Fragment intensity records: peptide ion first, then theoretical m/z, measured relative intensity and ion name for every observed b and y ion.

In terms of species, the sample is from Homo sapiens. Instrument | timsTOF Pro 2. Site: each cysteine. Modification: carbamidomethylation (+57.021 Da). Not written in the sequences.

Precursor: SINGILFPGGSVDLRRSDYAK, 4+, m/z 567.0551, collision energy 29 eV
381.213 14.9 = y3+
598.356 25.1 = b6+
611.831 14.3 = y10++
655.347 31.4 = y11++
712.368 18.7 = y13++
739.373 22.6 = y6+
760.894 100.0 = y14++
834.429 35.3 = y15++
890.971 32.8 = y16++
895.474 29.8 = y7+
899.499 13.2 = b9+
1024.532 19.0 = b19++
1043.552 12.7 = b11+

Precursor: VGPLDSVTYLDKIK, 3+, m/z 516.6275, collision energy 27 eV
260.197 63.2 = y2+
388.292 100.0 = y3+
390.237 29.5 = y6++
482.261 4.1 = b5+
490.295 61.8 = y8++
503.319 39.1 = y4+
591.324 65.9 = y10++
616.403 50.0 = y5+
647.866 10.0 = y11++
696.393 56.8 = y12++
701.385 35.4 = b13++
724.903 68.7 = y13++
779.466 72.3 = y6+
880.514 39.6 = y7+
979.582 35.9 = y8+
1066.614 36.8 = y9+
1181.641 5.0 = y10+

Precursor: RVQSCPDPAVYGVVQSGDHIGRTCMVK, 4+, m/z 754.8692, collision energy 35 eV
246.181 47.6 = y2+
316.153 70.0 = b5++
384.235 28.1 = b3+
422.193 33.7 = b7++
426.215 47.2 = y7++
470.719 86.1 = b8++
471.267 42.3 = b4+
506.237 34.8 = b9++
555.772 52.4 = b10++
631.298 59.9 = b5+
637.303 38.6 = b11++
637.311 42.3 = y11++
638.300 54.7 = y5+
665.814 53.2 = b12++
680.827 48.7 = y12++
715.348 26.6 = b13++
728.351 9.0 = b6+
744.856 9.4 = y13++
794.390 42.3 = y14++
794.401 64.8 = y6+
843.378 61.0 = b7+
843.924 45.3 = y15++
872.428 49.8 = b16++
872.435 37.8 = y16++
953.967 100.0 = y17++
1003.501 53.2 = y18++
1011.468 44.2 = b9+
1039.020 19.8 = y19++
1087.546 34.4 = y20++
1101.566 22.9 = y9+
1110.536 18.7 = b10+
1145.059 54.3 = y21++
1193.586 33.0 = y22++
1273.599 33.3 = b11+
1273.601 29.2 = y23++
1330.621 16.5 = b12+
1360.646 30.0 = y12+

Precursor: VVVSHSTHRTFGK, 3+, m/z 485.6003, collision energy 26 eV
298.213 31.0 = b3+
351.203 49.0 = y3+
467.249 41.6 = y8++
535.778 40.4 = y9++
579.294 38.4 = y10++
628.828 72.7 = y11++
678.363 100.0 = y12++
745.410 19.6 = y6+
846.458 23.7 = y7+
933.490 11.0 = y8+
1070.549 20.0 = y9+

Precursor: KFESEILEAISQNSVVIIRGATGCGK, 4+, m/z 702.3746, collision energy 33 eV
364.165 33.0 = y3+
405.213 28.1 = b3+
421.186 28.9 = y4+
424.232 40.5 = b7++
460.243 17.8 = y9++
488.753 19.8 = b8++
492.245 11.9 = b4+
516.785 51.8 = y10++
522.234 25.3 = y5+
524.271 22.4 = b9++
566.319 95.1 = y11++
580.814 40.7 = b10++
593.271 18.8 = y6+
615.853 36.3 = y12++
621.288 20.6 = b5+
624.330 38.7 = b11++
659.369 51.0 = y13++
688.359 13.9 = b12++
716.390 62.9 = y14++
734.372 21.7 = b6+
780.420 46.7 = y15++
788.896 7.0 = b14++
806.394 31.7 = y8+
823.936 100.0 = y16++
838.430 26.5 = b15++
847.456 30.4 = b7+
880.478 42.0 = y17++
915.996 46.1 = y18++
919.478 23.2 = y9+
976.499 45.1 = b8+
980.518 22.7 = y19++
1032.562 44.6 = y10+
1037.060 25.3 = y20++
1047.536 66.0 = b9+
1093.602 20.9 = y21++
1131.630 16.7 = y11+
1160.620 15.5 = b10+
1230.699 6.7 = y12+
1247.652 25.3 = b11+
1317.731 13.9 = y13+
1431.774 18.6 = y14+
1646.864 13.1 = y16+

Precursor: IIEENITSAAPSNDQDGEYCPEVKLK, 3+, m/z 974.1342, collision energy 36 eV
356.218 55.5 = b3+
485.261 57.8 = b4+
599.304 62.5 = b5+
712.388 100.0 = b6+
713.456 52.6 = y6+
873.486 44.5 = y7+
939.931 53.2 = y16++
975.449 56.1 = y17++
1010.968 39.3 = y18++
1036.550 5.2 = y8+
1042.542 23.1 = b10+
1054.484 56.6 = y19++
1105.008 49.1 = y20++
1161.550 53.2 = y21++
1218.571 77.4 = y22++
1283.092 55.5 = y23++
1347.614 55.5 = y24++

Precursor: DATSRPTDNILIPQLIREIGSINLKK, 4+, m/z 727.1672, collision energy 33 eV
479.715 50.3 = b9++
531.252 32.6 = b5+
536.257 47.1 = b10++
592.799 43.6 = b11++
628.305 45.5 = b6+
635.896 28.7 = y11++
649.341 52.2 = b12++
692.438 33.5 = y12++
702.451 35.5 = y6+
729.353 33.2 = b7+
759.472 12.9 = y7+
804.993 100.0 = y14++
844.380 38.7 = b8+
861.535 34.8 = y15++
918.077 49.0 = y16++
958.422 34.2 = b9+
1017.553 21.9 = b18++
1031.641 24.2 = y18++
1071.506 25.8 = b10+
1184.591 17.4 = b11+
1202.663 22.3 = b22++
1297.675 9.0 = b12+
1309.771 34.5 = y23++

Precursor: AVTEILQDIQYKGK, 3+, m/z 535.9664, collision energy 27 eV
332.229 48.0 = y3+
426.235 53.4 = y7++
495.293 37.7 = y4+
546.806 62.4 = y9++
603.348 63.7 = y10++
623.351 29.2 = y5+
667.869 100.0 = y11++
718.393 64.6 = y12++
736.435 44.8 = y6+
755.430 34.1 = b7+
767.927 30.9 = y13++
851.462 22.4 = y7+
870.457 4.5 = b8+
979.521 39.9 = y8+
1092.605 30.9 = y9+
1205.689 20.2 = y10+

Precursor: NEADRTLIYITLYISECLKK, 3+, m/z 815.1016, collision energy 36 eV
388.292 55.5 = y3+
400.698 66.5 = b7++
430.157 69.9 = b4+
439.244 81.5 = y7++
520.776 39.3 = y8++
538.772 81.5 = b9++
548.323 75.7 = y4+
577.318 48.0 = y9++
595.314 58.4 = b10++
627.842 20.2 = y10++
645.838 100.0 = b11++
677.365 43.4 = y5+
764.397 38.2 = y6+
765.915 24.3 = y12++
783.912 63.6 = b13++
800.390 50.9 = b7+
877.481 22.0 = y7+
883.970 58.9 = b15++
913.474 29.5 = b8+
1028.506 10.4 = b17++
1040.544 59.5 = y8+
1065.087 28.9 = y17++
1076.537 42.2 = b9+
1100.606 19.7 = y18++
1153.629 46.8 = y9+
1165.127 58.9 = y19++
1189.621 24.9 = b10+
1254.676 35.3 = y10+
1290.669 35.8 = b11+
1367.760 34.7 = y11+
1403.753 29.5 = b12+

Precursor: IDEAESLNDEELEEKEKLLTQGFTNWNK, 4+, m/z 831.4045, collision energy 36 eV
358.161 48.6 = b3+
429.198 100.0 = b4+
558.241 62.3 = b5+
809.394 45.7 = y6+
853.965 54.3 = y14++
866.416 50.7 = y7+
872.400 39.1 = b8+
994.474 21.7 = y8+
1001.460 68.8 = b17++
1039.549 91.3 = y17++
1095.522 21.7 = y9+
1116.469 23.9 = b10+
1283.127 89.8 = y21++
1447.706 48.6 = y24++